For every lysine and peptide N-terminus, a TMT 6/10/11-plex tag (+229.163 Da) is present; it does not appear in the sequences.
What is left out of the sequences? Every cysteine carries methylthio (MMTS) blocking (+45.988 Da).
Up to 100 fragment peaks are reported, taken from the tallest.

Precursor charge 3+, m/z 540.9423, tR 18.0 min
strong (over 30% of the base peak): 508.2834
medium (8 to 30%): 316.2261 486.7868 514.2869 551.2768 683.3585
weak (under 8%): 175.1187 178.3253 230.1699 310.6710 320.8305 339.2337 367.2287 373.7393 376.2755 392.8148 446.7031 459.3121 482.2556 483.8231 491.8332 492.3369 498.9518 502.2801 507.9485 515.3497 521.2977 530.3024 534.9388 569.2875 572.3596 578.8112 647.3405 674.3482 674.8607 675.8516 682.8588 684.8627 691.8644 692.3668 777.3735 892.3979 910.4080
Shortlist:
#1 HDS(+79.97)PEDVKR	0.99
Formula: C60[13C]8H112N17[15N]2O24P; Error: -1.5 ppm; Explained intensity: 69%; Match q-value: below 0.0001; Source protein: Stress-induced-phosphoprotein 1 (Stip1, Q60864); Order not fixed by the main ion series: P4-E5, V7-K8
Identified fragments: y1 175.1187, y3(2+) 316.2261, y4(2+) 373.7393, y6(2+) 486.7868, b1 367.2287, b2 482.2556, y2-NH3 515.3497, y7-H3PO4(2+) 521.2977, y8-H3PO4(2+) 578.8112, b3-H3PO4 551.2768, b5-H3PO4 777.3735, b6-H3PO4 892.3979, b6-H3PO4(2+) 446.7031, b8-H3PO4(2+) 674.8607, a1 339.2337, parent-H3PO4(3+) 508.2834, parent-H2O(3+) 534.9388, int(DVK) 572.3596, whole tag 230.1699

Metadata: The sample was obtained from Mus musculus. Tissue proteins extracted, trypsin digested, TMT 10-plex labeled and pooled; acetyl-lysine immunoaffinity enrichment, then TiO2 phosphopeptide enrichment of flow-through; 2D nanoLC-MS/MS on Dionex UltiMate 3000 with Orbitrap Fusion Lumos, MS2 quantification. Recorded for this sample: strain: C57BL/6J; material: quadriceps muscle; extract: TiO2 phosphopeptide enrichment (acetyl-lysine flow-through); sex: female; mixed groups: young, aged, aged + Corylin, pooled reference. Digestion was done with trypsin. Instrument: Orbitrap Fusion Lumos.